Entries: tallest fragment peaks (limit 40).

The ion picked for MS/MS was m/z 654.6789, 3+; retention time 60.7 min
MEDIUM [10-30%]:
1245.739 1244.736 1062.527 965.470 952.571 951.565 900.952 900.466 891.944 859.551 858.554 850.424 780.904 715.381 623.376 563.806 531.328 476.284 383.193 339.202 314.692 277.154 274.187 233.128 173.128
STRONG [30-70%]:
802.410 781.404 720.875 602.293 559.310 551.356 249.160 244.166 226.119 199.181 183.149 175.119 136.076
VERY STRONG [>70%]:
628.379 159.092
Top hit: LITKDLSEPYSIYTYR
Estimated confidence: probable
Calculated monoisotopic mass: 1961.0146 Da
Matched intensity: 22%
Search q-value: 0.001
Taxon: Mus musculus
Observed mass: 1961.015 Da
Order not fixed by the main ion series: L1-E8, Y13-Y15
Annotation:
mz,ion
136.076,Y immonium
175.119,y1
199.181,a2
602.293,y4
715.381,y5
802.410,y6
965.470,y7
1062.527,y8

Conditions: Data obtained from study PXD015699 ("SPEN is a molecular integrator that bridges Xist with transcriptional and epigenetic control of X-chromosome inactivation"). The sample was prepared from Mus musculus. Sample details: material: nuclear extract; extract: GFP-trap immunoprecipitate. enzyme=trypsin. Measured on Q Exactive HF-X (HCD).